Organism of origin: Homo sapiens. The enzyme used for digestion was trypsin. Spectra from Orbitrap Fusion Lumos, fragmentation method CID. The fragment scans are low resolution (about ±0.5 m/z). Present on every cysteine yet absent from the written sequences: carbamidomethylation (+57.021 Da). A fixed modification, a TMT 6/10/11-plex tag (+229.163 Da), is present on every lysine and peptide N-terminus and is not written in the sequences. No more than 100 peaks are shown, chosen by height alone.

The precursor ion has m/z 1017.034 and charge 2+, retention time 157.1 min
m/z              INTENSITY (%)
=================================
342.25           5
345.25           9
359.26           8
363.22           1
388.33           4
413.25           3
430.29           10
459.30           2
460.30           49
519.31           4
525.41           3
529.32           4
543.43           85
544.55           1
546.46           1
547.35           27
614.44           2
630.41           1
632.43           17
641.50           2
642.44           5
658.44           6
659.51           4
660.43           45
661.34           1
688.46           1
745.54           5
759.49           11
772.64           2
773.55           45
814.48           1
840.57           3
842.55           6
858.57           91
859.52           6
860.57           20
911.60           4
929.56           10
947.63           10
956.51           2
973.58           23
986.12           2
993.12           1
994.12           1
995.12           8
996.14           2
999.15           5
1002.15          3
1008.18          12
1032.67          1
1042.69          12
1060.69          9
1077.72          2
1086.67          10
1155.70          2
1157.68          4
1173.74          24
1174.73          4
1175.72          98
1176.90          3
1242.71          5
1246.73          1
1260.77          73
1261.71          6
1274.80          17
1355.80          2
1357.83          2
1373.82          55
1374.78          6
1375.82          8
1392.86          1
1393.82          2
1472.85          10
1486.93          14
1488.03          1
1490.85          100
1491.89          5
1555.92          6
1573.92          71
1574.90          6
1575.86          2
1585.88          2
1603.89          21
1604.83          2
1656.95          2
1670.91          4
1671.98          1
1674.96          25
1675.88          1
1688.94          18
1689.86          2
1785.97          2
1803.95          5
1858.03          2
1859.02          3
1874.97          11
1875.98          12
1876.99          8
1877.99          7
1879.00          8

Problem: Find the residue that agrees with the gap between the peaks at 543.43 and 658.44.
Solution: The spacing comes out at 115.01. That corresponds to aspartate (D), residue mass 115.03.

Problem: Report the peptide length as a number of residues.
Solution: Number of residues: 17.

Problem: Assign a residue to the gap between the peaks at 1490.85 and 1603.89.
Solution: The gap comes to 113.04. The residue that fits is leucine or isoleucine (L/I), residue mass 113.08.

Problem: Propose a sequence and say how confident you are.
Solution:
#1 DDSIISSLDVTDIAPSR	99%

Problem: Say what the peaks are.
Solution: y3 359.26, y4 430.29, y5 543.43, y6 658.44, y7 759.49, y8 858.57, y9 973.58, y10 1086.67, y11 1173.74, y12 1260.77, y13 1373.82, y14 1486.93, y15 1573.92, y16 1688.94, b1 345.25, b2 460.30, b3 547.35, b4 660.43, b5 773.55, b6 860.57, b7 947.63, b8 1060.69, b9 1175.72, b10 1274.80, b11 1375.82, b12 1490.85, b13 1603.89, b14 1674.96, b16 1859.02, y3-NH3 342.25, y4-NH3 413.25, y5-H2O 525.41, y8-H2O 840.57, y11-H2O 1155.70, y12-H2O 1242.71, y13-H2O 1355.80, y15-H2O 1555.92, y16-H2O 1670.91, b3-H2O 529.32, b4-H2O 642.44, b6-H2O 842.55, b7-H2O 929.56, b8-H2O 1042.69, b9-H2O 1157.68, b11-H2O 1357.83, b12-H2O 1472.85, b13-H2O 1585.88, b14-H2O 1656.95, a3 519.31, a4 632.43, a5 745.54, prec-H2O^2 1008.18, y5 iso1 544.55, b4 iso1 661.34, y8 iso1 859.52, y11 iso1 1174.73, b9 iso1 1176.90, y12 iso1 1261.71, y13 iso1 1374.78, y14 iso1 1488.03, b12 iso1 1491.89, y15 iso1 1574.90, b13 iso1 1604.83, b14 iso1 1675.88, y16 iso1 1689.86

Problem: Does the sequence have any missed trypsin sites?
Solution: Missed cleavages: none.

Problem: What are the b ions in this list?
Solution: b1, b2, b3, b4, b5, b6, b7, b8, b9, b10, b11, b12, b13, b14 and b16.

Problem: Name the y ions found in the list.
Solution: y3, y4, y5, y6, y7, y8, y9, y10, y11, y12, y13, y14, y15 and y16.